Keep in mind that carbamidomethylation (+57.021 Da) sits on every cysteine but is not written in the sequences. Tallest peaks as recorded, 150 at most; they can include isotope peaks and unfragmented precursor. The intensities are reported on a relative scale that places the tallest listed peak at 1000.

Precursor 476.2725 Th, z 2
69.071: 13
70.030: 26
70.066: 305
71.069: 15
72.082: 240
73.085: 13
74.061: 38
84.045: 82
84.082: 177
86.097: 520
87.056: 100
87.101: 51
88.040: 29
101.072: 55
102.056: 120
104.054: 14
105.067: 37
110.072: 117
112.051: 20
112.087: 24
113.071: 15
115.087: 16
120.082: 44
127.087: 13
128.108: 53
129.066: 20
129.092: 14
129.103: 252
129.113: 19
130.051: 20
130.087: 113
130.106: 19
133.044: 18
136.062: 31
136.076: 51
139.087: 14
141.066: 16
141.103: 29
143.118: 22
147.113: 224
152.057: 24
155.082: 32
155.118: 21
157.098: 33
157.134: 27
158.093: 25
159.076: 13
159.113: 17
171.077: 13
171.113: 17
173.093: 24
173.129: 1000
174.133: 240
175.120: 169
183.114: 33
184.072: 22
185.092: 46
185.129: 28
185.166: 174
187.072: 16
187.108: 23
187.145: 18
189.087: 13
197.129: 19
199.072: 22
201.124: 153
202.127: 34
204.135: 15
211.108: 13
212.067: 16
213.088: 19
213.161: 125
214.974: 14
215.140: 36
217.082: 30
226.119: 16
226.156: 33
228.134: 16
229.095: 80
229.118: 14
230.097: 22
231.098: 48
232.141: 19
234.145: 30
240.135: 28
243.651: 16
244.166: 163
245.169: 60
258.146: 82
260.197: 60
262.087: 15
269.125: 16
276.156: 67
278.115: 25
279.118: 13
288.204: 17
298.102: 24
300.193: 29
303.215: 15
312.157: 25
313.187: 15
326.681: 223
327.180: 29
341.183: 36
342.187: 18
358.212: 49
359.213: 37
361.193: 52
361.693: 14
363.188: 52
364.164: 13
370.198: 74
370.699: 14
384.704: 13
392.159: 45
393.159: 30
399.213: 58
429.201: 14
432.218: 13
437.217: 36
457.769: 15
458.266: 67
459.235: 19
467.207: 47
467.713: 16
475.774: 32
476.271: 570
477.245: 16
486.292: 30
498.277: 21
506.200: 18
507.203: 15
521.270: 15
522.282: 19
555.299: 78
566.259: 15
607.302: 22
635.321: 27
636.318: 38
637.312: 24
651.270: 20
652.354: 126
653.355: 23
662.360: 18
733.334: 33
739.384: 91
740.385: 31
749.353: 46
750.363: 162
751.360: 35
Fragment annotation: 175.120 y1; 399.213 y3; 498.277 y4; 555.299 y5; 652.354 y6; 326.681 y6(2+); 739.384 y7; 370.198 y7(2+); 213.161 b2; 300.193 b3; 158.093 y1-17; 635.321 y6-17; 361.193 y7-18(2+); 185.166 a2; 476.271 p(2+); 341.183 internal SPGV; 70.066 immonium P; 72.082 immonium V; 86.097 immonium L/I; 110.072 immonium H; 112.087 immonium R-17; 129.113 immonium R; 71.069 immonium P+i; 73.085 immonium V+i; 87.101 immonium L/I+i; 327.180 y6(2+)+i; 342.187 internal SPGV+i; 361.693 y7-18(2+)+i; 370.699 y7(2+)+i; 653.355 y6+i; 740.385 y7+i
Top hit: VLSPGVSHR
Conf.: 0.99
Formula: C41H70N14O12
Calculated mass: 950.5298 Da
Error: +0.7 ppm
Bond coverage: 6 of 8
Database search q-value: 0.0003
Protein match: Mediator of DNA damage checkpoint protein 1 (MDC1, Q14676)
Protein positions: 106-114
Taxon: Homo sapiens
Precursor neutral mass: 950.530 Da

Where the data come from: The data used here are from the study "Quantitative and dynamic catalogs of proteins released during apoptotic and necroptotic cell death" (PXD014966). Sampled organism(s): Homo sapiens. Recorded for this sample: time: 1 h; method: label-free. Digest: trypsin. Precursors were fragmented using HCD.